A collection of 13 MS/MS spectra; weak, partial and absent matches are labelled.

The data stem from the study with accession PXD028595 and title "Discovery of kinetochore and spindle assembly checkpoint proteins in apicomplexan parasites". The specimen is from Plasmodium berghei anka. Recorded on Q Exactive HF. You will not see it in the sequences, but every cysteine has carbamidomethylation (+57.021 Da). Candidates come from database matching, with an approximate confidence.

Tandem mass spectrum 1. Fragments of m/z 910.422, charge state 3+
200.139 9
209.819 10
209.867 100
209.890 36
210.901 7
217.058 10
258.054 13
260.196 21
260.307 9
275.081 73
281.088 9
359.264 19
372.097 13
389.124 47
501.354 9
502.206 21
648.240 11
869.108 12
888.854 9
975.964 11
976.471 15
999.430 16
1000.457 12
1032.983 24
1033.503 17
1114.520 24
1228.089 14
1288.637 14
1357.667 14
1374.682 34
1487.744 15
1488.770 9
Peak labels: nothing assigned
Matches: no peptide assigned

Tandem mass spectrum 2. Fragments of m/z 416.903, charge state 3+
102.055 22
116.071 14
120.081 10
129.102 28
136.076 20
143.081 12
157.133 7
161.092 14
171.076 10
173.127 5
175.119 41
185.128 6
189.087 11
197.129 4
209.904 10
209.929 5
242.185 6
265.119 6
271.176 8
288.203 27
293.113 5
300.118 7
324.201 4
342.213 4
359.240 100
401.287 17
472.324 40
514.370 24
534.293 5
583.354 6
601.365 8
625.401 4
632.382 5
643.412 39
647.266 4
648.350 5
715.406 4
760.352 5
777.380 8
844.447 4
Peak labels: 175.119: y1, 288.203: y2, 401.287: y3, 514.370: y4, 643.412: y5, 271.176: y2-NH3, 136.076: Imm-Y
Matches:
1. QSLYNQ[+0.9840]LLIR | 65%
2. QSLYN[+0.9840]QLLIR | 20%
3. Q[+0.9840]SLYNQLLIR | 15%
Positional isomers that this scan does not fully resolve.

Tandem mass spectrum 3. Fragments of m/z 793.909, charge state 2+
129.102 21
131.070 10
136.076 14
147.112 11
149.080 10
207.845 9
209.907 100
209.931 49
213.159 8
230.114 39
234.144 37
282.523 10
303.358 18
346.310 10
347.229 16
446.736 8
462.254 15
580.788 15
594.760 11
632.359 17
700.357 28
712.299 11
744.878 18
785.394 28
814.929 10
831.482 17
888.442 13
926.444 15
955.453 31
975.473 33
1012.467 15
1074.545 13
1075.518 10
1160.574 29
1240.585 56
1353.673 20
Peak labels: 147.112: y1, 234.144: y2, 347.229: y3, 462.254: y4, 632.359: y6, 975.473: y9, 1074.545: y10, 955.453: b8, 1012.467: b9, 1240.585: b11, 1353.673: b12, 129.102: y1-H2O, 785.394: precursor-NH3^2
Matches:
1. RLENVNNN[+0.9840]GIDLSK | 95%

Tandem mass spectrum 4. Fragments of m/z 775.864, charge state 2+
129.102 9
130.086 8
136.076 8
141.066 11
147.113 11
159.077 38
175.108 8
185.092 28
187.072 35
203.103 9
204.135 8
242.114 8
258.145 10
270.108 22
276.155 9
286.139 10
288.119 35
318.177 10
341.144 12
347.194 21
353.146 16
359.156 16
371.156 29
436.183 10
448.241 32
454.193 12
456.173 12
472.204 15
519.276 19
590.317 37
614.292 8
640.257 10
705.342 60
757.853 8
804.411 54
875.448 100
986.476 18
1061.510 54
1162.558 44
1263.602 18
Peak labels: nothing assigned
Matches: unassigned

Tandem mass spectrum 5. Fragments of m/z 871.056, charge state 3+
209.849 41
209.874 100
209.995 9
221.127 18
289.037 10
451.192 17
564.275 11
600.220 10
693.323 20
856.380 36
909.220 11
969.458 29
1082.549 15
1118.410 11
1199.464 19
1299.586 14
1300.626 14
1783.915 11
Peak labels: nothing assigned
Matches: none found

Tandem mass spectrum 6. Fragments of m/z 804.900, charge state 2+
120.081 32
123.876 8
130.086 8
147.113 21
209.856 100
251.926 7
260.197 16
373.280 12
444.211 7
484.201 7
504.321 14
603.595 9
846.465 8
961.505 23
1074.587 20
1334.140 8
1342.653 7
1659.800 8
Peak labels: nothing assigned
Matches: no reliable match

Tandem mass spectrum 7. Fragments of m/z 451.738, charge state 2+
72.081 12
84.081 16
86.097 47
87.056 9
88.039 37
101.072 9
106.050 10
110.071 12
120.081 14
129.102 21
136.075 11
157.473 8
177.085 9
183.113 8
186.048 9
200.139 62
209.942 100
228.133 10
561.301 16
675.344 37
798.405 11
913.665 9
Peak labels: nothing assigned
Matches: unassigned

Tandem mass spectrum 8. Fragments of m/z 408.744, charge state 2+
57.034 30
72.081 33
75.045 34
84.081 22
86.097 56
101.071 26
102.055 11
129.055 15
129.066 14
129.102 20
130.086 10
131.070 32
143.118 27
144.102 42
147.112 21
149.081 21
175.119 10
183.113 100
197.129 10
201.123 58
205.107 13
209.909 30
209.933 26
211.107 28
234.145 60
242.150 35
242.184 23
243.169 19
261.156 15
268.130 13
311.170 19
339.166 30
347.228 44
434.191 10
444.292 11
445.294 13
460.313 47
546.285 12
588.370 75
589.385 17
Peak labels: 147.112: y1, 234.145: y2, 347.228: y3, 460.313: y4, 588.370: y5, 129.102: y1-H2O, 130.086: y1-NH3, 211.107: b2-H2O, 339.166: b3-H2O, 201.123: a2, 84.081: Imm-K-NH3, 86.097: Imm-L/I, 101.071: Imm-Q
Matches:
1. LN[+0.9840]QLLSK | 95%

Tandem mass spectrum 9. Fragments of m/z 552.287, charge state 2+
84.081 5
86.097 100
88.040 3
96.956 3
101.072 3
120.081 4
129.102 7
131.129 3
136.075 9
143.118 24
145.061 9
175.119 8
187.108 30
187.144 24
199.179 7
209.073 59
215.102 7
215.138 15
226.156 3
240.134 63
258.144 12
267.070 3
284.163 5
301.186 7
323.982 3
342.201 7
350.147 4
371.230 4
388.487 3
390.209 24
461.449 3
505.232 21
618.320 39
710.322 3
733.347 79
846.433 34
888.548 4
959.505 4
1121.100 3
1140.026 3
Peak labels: 390.209: y3, 505.232: y4, 618.320: y5, 733.347: y6, 215.138: b2, 371.230: b3, 129.102: y1-H2O, 187.144: a2, 84.081: Imm-K-NH3, 86.097: Imm-L/I
Matches:
1. TIRN[+0.9840]IN[+0.9840]ENK | 80%
2. TIRN[+0.9840]INEN[+0.9840]K | 10%
Positional isomers that this scan does not fully resolve.

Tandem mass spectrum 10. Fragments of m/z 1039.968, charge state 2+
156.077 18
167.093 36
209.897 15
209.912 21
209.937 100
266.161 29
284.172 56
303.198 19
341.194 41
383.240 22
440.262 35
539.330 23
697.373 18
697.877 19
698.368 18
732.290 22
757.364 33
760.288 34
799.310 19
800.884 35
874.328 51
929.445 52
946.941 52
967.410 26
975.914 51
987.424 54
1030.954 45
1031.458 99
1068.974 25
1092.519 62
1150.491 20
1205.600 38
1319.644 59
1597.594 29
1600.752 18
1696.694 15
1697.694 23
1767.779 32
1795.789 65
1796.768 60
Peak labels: nothing assigned
Matches: not identified

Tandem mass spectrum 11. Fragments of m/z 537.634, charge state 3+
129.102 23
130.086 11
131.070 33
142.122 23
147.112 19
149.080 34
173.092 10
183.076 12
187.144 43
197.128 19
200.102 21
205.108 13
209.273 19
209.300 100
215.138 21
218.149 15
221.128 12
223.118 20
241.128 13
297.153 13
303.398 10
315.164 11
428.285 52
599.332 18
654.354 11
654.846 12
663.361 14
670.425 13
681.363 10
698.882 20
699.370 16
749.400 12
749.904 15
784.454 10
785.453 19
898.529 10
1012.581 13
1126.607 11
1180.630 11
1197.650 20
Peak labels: 147.112: y1, 218.149: y2, 428.285: y4, 670.425: y6, 785.453: y7, 898.529: y8, 1012.581: y9, 1126.607: y10, 1197.650: y11, 663.361: y12^2, 698.882: y13^2, 749.400: y14^2, 215.138: b2, 129.102: y1-H2O, 130.086: y1-NH3, 1180.630: y11-NH3, 654.846: y12-NH3^2, 197.128: b2-H2O, 187.144: a2, 173.092: TA internal, 200.102: AQ internal, 749.904: y14^2 isotope
Matches:
1. ITAQANNLN[+0.9840]NKPIAK | 85%

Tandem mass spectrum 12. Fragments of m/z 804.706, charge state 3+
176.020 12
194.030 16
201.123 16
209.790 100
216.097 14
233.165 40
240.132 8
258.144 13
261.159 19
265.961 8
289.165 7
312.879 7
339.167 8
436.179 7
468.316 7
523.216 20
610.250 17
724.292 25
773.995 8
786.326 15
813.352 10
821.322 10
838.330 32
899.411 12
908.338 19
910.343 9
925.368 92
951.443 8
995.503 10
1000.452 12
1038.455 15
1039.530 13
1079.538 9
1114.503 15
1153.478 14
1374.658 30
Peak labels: 436.179: y3, 523.216: y4, 610.250: y5, 724.292: y6, 838.330: y7, 925.368: y8, 1038.455: y9, 1153.478: y10, 261.159: b2, 1374.658: b11, 258.144: y2-H2O, 908.338: y8-NH3, 1079.538: b9-NH3, 233.165: a2, 201.123: IS internal, 216.097: NT internal
Matches:
1. LFNTLKYDTYDISNNSSCEK | 99%

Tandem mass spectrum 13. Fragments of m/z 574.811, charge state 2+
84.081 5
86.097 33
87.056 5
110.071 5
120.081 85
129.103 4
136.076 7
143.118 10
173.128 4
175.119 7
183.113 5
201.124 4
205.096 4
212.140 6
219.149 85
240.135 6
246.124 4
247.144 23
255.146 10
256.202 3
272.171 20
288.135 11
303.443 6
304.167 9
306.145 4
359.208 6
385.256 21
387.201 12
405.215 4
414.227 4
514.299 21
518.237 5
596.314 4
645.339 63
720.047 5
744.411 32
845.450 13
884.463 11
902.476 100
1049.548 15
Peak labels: nothing assigned
Matches: no reliable match